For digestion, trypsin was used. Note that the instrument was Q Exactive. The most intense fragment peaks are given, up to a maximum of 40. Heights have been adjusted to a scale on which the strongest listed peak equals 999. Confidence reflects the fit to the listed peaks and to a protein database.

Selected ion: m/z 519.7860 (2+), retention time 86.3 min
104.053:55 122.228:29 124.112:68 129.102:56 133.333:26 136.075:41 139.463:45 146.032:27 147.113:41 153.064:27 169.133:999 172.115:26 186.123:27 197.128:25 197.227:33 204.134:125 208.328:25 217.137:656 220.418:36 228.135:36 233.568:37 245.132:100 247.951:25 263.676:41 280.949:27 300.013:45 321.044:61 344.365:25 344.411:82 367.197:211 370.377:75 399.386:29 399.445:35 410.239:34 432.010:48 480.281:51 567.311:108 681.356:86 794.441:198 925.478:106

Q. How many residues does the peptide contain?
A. A total of 9 residues.

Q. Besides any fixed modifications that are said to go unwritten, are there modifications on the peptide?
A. The answer is no.

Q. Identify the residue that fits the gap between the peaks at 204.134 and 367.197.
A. The observed gap, 163.063, agrees with the residue mass of tyrosine (Y), 163.063.

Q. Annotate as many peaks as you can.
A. 147.113: y1+ +K; 204.134: y2+ +G; 367.197: y3+ +Y; 480.281: y4+ +L; 567.311: y5+ +S; 681.356: y6+ +N; 794.441: y7+ +L; 925.478: y8+ +M; 245.132: b2+ +LM; 129.102: y1-H2O+; 186.123: y2-H2O+; 217.137: a2+; 228.135: int. LN; 104.053: immonium M; 136.075: immonium Y

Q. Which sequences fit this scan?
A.
- LMLNSLYGK 99%

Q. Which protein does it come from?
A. DNA polymerase (2, P03680, Bacillus phage), residues 384 to 392.

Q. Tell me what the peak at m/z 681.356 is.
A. Peak at m/z 681.356, assigned y6+: the last 6 residues (NSLYGK), charge 1+.

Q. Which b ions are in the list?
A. b2.

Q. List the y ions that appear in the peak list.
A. y1, y2, y3, y4, y5, y6, y7 and y8.